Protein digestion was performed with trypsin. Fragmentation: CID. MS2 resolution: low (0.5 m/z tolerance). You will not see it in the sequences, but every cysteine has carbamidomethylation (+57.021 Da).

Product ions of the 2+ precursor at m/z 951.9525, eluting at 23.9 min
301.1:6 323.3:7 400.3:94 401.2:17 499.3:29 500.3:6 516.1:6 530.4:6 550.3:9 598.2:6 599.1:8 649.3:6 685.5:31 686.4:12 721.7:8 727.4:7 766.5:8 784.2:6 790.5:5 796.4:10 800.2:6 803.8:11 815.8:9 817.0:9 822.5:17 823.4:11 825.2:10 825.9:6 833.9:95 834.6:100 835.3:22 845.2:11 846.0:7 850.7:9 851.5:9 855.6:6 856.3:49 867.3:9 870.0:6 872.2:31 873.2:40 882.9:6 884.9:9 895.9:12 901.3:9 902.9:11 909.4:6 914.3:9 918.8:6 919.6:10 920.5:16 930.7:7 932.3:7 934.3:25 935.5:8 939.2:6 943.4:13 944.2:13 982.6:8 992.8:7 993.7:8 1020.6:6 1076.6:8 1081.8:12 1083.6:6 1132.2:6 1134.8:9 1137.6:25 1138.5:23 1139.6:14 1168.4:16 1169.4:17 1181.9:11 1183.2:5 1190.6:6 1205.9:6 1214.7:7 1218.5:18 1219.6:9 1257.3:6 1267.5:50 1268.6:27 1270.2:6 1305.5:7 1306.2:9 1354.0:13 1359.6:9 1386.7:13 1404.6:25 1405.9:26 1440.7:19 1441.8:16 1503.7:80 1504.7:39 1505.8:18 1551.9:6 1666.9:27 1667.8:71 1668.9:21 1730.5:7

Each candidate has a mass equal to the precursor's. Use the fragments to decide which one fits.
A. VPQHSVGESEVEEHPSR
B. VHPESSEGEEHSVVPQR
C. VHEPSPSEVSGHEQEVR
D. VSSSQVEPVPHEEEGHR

B, that is, VHPESSEGEEHSVVPQR.

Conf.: 0.99
Labelled peaks: 400.3 (y3); 401.2 (y3 M+1); 499.3 (y4); 500.3 (y4 M+1); 550.3 (b5); 685.5 (y6); 686.4 (y6 M+1); 766.5 (b7); 822.5 (y7); 823.4 (b8); 833.9 (y15^2+); 934.3 (b9-H2O); 935.5 (b9-H2O M+1); 1137.6 (y10); 1138.5 (y10 M+1); 1190.6 (a11); 1218.5 (b11); 1219.6 (b11 M+1); 1305.5 (b12); 1386.7 (b13-H2O); 1404.6 (b13); 1440.7 (y13); 1441.8 (y13 M+1); 1503.7 (b14); 1504.7 (b14 M+1); 1551.9 (y14-H2O); 1666.9 (y15)